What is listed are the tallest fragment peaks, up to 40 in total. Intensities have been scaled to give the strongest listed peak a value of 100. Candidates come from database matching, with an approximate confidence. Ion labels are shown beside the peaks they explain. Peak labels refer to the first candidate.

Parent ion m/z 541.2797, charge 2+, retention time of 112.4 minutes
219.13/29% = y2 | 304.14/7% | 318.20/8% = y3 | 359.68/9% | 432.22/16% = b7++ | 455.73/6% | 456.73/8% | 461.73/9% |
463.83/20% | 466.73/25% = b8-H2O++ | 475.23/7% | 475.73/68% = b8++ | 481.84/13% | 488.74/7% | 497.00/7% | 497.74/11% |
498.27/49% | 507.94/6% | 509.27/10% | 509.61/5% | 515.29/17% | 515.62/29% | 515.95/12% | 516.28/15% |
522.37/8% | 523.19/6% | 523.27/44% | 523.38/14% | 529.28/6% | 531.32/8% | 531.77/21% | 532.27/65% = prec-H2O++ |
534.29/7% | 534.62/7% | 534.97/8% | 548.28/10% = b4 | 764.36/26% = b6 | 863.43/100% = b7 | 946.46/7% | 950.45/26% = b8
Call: DRLYSEVSL
How sure: high, 99%
Share of listed intensity explained: 49% | Protein's organism: Homo sapiens | Observed mass: 1080.545 Da

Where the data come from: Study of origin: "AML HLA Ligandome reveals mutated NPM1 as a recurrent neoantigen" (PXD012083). The sample was sourced from Homo sapiens. Experimental condition: material: peripheral blood mononuclear cells; clinical group: acute myeloid leukemia; extract: HLA-bound peptides (immunoprecipitation). Enzyme: none (no digestion step). The technique used to fragment the peptides was CID.